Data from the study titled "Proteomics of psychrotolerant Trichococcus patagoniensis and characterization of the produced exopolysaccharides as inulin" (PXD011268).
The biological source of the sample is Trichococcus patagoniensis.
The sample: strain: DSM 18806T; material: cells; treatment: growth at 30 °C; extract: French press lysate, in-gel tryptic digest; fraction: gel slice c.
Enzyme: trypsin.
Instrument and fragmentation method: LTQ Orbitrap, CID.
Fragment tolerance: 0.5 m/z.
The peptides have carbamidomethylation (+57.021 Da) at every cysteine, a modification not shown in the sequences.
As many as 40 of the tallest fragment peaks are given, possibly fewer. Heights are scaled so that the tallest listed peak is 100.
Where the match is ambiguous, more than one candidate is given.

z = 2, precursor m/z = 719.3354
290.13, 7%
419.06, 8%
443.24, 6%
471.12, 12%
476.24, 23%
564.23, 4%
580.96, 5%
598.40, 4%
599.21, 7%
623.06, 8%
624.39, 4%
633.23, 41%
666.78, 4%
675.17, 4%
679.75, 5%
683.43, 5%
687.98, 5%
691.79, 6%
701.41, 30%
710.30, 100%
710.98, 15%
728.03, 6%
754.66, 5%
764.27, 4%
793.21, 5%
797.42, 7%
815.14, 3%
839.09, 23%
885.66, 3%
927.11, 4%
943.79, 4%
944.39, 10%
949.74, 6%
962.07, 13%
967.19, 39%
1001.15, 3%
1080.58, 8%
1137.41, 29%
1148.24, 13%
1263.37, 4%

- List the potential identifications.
  ATQGLQESFGEDR
ID confidence: 0.99

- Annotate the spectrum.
  290.13 is y2 | 419.06 is y3 | 443.24 is a5 | 471.12 is b5 | 476.24 is y4 | 599.21 is b6 | 623.06 is y5 | 633.23 is y11^2 | 797.42 is b8-18 | 815.14 is b8 | 839.09 is y7 | 944.39 is b9-18 | 962.07 is b9 | 967.19 is y8 | 1137.41 is y10 | 1148.24 is b11 | 1263.37 is b12

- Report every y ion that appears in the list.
  y2, y3, y4, y5, y7, y8, y10 and y11.

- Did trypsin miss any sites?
  Missed cleavages: none.